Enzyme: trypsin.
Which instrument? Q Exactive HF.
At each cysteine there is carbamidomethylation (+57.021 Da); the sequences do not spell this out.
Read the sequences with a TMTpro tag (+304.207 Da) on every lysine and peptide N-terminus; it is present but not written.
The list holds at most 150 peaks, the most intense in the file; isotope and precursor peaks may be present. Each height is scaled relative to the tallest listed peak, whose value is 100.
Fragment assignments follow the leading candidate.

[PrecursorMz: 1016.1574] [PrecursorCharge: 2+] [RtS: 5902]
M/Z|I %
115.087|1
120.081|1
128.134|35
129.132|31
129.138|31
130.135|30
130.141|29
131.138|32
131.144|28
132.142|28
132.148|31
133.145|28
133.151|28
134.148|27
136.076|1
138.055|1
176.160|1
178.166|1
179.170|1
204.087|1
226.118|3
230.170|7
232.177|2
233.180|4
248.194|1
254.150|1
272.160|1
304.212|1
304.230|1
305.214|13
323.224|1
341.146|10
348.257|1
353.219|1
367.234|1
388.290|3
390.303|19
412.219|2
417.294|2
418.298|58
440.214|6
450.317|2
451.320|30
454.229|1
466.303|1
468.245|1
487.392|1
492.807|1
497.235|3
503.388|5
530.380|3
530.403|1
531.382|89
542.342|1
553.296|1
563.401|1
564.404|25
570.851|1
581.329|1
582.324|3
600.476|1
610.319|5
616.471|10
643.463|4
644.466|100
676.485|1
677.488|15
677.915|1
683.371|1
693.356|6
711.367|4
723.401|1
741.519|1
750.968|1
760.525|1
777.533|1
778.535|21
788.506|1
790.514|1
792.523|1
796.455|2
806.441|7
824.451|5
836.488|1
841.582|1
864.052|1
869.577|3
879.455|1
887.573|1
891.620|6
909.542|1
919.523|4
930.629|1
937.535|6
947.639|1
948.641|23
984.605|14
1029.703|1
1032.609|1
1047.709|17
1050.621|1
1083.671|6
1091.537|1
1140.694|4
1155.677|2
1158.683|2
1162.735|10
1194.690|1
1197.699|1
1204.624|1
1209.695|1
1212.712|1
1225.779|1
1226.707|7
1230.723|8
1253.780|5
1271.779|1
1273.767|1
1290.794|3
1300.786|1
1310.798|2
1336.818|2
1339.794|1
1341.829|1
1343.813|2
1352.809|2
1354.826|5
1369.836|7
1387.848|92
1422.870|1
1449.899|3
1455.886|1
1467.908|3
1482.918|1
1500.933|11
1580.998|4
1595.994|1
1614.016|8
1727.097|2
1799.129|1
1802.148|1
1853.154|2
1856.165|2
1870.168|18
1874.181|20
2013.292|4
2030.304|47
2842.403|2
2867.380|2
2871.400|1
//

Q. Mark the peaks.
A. 451.320 = y1+ | 564.404 = y2+ | 677.488 = y3+ | 778.535 = y4+ | 891.620 = y5+ | 948.641 = y6+ | 1047.709 = y7+ | 1162.735 = y8+ | 1290.794 = y9+ | 1387.848 = y10+ | 1500.933 = y11+ | 750.968 = y11++ | 1614.016 = y12+ | 418.298 = b1+ | 531.382 = b2+ | 644.466 = b3+ | 741.519 = b4+ | 869.577 = b5+ | 984.605 = b6+ | 1083.671 = b7+ | 1140.694 = b8+ | 1253.780 = b9+ | 1354.826 = b10+ | 1467.908 = b11+ | 1580.998 = b12+ | 760.525 = y4-H2O+ | 930.629 = y6-H2O+ | 1029.703 = y7-H2O+ | 1273.767 = y9-NH3+ | 1369.836 = y10-H2O+ | 1482.918 = y11-H2O+ | 1595.994 = y12-H2O+ | 1336.818 = b10-H2O+ | 1449.899 = b11-H2O+ | 390.303 = a1+ | 503.388 = a2+ | 616.471 = a3+ | 841.582 = a5+ | 1225.779 = a9+ | 226.118 = int. PQ | 254.150 = int. GLT-H2O | 272.160 = int. GLT | 341.146 = int. PQD | 440.214 = int. PQDV | 454.229 = int. IPQD | 497.235 = int. PQDVG | 610.319 = int. PQDVGL | 305.214 = whole tag | 128.134 = reporter ion | 129.132 = reporter ion | 129.138 = reporter ion | 130.135 = reporter ion | 130.141 = reporter ion | 131.138 = reporter ion | 131.144 = reporter ion | 132.142 = reporter ion | 132.148 = reporter ion | 133.145 = reporter ion | 133.151 = reporter ion | 134.148 = reporter ion

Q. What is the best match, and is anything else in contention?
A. IIIPQDVGLTILK
Certainty: 0.99
Other candidates: none close